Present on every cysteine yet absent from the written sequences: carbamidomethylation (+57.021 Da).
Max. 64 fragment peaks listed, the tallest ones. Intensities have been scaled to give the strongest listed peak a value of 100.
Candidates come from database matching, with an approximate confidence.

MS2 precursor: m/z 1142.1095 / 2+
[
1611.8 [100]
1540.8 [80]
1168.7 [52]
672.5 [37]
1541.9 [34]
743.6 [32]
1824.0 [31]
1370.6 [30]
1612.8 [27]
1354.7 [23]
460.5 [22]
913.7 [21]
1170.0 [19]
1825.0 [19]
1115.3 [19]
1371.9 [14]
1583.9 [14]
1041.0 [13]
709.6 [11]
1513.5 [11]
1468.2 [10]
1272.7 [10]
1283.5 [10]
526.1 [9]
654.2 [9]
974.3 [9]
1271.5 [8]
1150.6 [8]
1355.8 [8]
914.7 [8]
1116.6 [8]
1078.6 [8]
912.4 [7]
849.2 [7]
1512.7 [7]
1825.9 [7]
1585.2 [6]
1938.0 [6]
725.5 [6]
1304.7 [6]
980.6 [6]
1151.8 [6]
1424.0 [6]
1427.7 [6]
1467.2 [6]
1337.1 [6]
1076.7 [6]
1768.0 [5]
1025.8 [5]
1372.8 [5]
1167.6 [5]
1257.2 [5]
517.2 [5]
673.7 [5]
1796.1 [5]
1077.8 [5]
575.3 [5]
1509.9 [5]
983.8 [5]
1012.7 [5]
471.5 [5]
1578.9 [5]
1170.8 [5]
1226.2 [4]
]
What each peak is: 460.5 y4, 575.3 y5, 672.5 y6, 743.6 y7, 913.7 y9, 1012.7 y10, 1168.7 y11, 1283.5 y12, 1354.7 y13, 1468.2 y14, 849.2 y16++, 1796.1 y17, 1076.7 y20++, 1115.3 b10, 1271.5 b11, 1370.6 b12, 1427.7 b13, 1540.8 b14, 1611.8 b15, 1824.0 b17, 1150.6 y11-H2O, 1578.9 y15-NH3, 912.4 b8-NH3, 1583.9 a15, 914.7 y9 13C, 1355.8 y13 13C, 1541.9 b14 13C, 1612.8 b15 13C, 1825.0 b17 13C
Best candidate: MNEIVTQIADRVGIAPDLAEK (almost certain, 99%)
Elemental formula: C98H167N27O33S
Theoretical neutral mass: 2282.1940 Da
Error: +4.6 ppm
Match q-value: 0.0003

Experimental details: Recorded for this sample: material: root nodule bacteroids. Protein cleavage by trypsin. Peptides were fragmented with CID and the spectra were recorded on LTQ Orbitrap. Expect fragment mass errors of up to 0.5 m/z.